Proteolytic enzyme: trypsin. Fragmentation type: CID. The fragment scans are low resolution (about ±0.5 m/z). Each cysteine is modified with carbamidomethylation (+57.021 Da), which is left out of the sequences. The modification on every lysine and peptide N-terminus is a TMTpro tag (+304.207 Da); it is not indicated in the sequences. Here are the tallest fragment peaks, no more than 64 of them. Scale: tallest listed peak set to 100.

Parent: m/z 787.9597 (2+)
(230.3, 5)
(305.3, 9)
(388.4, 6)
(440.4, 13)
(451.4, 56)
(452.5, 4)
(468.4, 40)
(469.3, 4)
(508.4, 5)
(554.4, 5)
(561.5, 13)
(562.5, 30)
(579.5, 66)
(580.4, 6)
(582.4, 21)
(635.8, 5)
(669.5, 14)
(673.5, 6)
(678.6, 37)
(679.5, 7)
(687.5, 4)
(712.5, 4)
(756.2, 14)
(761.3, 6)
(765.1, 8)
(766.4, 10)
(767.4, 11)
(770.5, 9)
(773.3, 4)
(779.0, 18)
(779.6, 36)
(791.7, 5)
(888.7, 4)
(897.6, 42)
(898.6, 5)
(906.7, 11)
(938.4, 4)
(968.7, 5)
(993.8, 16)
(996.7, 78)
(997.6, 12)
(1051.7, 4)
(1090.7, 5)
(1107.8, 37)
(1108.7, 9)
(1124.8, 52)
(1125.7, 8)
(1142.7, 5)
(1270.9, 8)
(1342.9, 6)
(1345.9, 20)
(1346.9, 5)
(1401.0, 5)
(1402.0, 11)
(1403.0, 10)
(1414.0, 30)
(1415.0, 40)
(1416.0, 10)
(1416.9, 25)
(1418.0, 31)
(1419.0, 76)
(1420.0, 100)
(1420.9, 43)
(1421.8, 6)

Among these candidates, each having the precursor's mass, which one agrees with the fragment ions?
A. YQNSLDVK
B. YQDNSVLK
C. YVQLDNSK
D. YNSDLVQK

Candidate D. Matched b and y ions stand at 6 for A, 5 for B, 7 for C and 14 for D.

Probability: 0.99
Peak annotations:
451.4  y_1
579.5  y_2
678.6  y_3
791.7  y_4
906.7  y_5
993.8  y_6
1107.8  y_7
468.4  b_1
582.4  b_2
669.5  b_3
897.6  b_5
996.7  b_6
1124.8  b_7
561.5  y_2-H2O
562.5  y_2-NH3
888.7  y_5-H2O
1090.7  y_7-NH3
766.4  b_4-H2O
767.4  b_4-NH3
440.4  a_1
968.7  a_6
779.0  prec-H2O²⁺
452.5  y_1 13C
469.3  b_1 13C
580.4  y_2 13C
679.5  y_3 13C
898.6  b_5 13C
997.6  b_6 13C
1108.7  y_7 13C
1125.7  b_7 13C